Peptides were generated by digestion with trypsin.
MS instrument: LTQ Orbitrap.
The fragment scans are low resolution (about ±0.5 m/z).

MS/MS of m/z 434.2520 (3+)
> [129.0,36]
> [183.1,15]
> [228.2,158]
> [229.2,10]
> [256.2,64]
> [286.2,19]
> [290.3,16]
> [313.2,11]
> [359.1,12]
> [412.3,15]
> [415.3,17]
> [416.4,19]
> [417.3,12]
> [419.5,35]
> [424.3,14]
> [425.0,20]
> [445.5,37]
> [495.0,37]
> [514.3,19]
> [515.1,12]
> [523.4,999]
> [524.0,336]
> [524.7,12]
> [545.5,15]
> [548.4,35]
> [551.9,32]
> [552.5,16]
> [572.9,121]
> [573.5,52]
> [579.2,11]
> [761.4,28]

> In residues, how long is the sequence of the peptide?
Residues: 12.

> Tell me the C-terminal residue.
Residue: arginine (R).

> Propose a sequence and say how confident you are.
(cam)-VVGVKSEGEIAR (85%)

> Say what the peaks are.
228.2 a2 or y2-H2O, 256.2 b2, 445.5 y8^2, 495.0 y9^2, 523.4 y10^2, 572.9 y11^2, 761.4 y7

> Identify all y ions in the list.
y7, y8, y9, y10 and y11.

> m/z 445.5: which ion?
The peak at m/z 445.5 is the ion y8^2, which here means the last 8 residues (KSEGEIAR), charge 2+.

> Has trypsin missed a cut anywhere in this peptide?
The number of missed sites is 1: after K5.

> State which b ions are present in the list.
b2.